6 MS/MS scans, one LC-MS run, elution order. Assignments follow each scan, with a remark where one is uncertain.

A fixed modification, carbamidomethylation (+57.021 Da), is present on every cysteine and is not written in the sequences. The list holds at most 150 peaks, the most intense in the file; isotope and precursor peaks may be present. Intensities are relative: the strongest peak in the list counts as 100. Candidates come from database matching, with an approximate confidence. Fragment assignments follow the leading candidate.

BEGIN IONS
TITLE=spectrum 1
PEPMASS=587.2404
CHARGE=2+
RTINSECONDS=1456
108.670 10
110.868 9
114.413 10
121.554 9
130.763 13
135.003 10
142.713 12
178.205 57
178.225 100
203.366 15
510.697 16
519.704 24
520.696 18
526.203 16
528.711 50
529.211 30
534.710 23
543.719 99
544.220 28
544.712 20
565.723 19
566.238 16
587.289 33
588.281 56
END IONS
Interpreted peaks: no assignments
Candidates, best first: unassigned

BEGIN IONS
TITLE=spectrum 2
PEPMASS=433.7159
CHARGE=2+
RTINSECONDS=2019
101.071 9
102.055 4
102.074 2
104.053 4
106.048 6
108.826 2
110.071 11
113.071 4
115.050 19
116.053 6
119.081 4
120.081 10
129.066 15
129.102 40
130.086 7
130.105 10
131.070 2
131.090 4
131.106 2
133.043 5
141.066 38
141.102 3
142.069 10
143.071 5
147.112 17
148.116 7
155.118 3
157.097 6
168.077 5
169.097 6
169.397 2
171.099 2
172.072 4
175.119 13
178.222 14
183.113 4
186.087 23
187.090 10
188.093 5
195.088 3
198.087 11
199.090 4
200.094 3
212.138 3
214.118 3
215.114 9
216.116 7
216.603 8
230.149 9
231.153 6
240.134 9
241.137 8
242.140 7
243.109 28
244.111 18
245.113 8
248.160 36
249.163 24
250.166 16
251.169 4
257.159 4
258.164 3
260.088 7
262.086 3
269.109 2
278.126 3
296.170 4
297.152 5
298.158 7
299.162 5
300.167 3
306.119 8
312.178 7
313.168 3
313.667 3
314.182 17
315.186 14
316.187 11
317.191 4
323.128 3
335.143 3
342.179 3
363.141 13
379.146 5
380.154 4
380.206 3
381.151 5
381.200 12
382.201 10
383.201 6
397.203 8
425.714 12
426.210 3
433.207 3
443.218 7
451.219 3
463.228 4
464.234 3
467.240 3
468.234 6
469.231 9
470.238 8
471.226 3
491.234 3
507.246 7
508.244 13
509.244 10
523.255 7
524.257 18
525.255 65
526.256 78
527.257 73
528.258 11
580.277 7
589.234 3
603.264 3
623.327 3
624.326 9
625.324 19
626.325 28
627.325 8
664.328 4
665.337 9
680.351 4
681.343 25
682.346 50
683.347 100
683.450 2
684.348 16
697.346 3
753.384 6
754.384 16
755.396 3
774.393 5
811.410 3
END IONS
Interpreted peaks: no assignments
Candidates, best first: unknown

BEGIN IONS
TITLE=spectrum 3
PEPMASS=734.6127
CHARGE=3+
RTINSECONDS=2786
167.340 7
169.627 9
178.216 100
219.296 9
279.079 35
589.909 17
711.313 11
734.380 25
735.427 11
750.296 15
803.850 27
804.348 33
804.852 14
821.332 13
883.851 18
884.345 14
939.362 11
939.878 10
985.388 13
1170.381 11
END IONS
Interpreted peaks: no assignments
Candidates, best first: unknown

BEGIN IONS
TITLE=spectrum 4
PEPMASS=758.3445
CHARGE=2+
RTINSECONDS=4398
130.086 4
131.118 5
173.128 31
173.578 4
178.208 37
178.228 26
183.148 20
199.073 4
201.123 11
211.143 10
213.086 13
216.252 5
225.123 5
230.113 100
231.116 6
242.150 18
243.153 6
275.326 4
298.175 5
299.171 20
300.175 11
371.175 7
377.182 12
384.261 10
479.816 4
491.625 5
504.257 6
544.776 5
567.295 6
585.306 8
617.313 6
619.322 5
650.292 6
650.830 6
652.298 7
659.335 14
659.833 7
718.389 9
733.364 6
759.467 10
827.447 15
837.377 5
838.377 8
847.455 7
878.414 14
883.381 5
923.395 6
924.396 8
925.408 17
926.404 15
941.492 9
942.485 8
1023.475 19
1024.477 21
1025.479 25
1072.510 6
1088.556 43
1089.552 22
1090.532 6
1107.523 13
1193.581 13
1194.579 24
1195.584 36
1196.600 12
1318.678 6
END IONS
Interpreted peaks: no assignments
Candidates, best first: none found

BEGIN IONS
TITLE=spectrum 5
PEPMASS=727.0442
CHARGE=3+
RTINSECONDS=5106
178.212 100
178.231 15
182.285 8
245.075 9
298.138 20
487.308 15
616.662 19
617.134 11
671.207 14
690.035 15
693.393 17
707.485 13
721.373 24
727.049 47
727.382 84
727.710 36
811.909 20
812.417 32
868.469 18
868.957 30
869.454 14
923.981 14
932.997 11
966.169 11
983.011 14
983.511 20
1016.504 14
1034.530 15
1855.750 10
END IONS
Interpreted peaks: no assignments
Candidates, best first: unidentified

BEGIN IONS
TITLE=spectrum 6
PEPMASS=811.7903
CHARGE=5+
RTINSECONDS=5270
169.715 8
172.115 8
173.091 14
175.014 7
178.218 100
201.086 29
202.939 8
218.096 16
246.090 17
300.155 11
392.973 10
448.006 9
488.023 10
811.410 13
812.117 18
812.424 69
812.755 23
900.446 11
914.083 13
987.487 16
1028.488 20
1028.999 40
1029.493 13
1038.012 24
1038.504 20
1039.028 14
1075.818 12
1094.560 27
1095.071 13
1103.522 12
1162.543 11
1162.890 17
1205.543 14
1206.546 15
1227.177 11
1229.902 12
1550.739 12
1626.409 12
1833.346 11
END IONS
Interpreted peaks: no assignments
Candidates, best first: unassigned

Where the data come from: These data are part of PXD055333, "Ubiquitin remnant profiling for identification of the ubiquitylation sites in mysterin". The sample comes from Homo sapiens. Sample details: strain: HEK293T; material: cells; genotype: mysterin ATPase mutant (K2426A/K2775A) overexpression; extract: K-ε-GG ubiquitin remnant peptide enrichment. Digested with trypsin. Setup: Orbitrap Fusion Lumos, HCD.